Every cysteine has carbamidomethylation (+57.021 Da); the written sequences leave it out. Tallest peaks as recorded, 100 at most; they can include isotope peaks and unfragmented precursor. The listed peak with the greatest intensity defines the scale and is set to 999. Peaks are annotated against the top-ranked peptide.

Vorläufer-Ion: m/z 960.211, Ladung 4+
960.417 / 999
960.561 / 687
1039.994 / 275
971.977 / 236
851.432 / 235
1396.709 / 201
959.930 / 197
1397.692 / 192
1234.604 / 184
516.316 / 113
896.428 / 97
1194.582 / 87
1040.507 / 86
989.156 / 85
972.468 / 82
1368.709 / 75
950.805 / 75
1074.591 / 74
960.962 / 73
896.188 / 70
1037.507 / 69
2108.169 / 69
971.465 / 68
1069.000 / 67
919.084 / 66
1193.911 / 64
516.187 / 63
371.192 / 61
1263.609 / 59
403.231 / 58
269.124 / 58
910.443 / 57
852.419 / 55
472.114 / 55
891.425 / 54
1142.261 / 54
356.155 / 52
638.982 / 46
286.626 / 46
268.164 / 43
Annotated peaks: none
Ranking: no peptide assigned
Precursor neutral mass: 3836.815 Da

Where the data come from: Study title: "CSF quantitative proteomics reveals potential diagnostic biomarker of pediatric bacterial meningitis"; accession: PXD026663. The sample was obtained from Homo sapiens. Experimental condition: material: cerebrospinal fluid. Digestion was done with trypsin. MS/MS acquired on Q Exactive. Charge deconvolution was applied to those fragments whose charge was readable.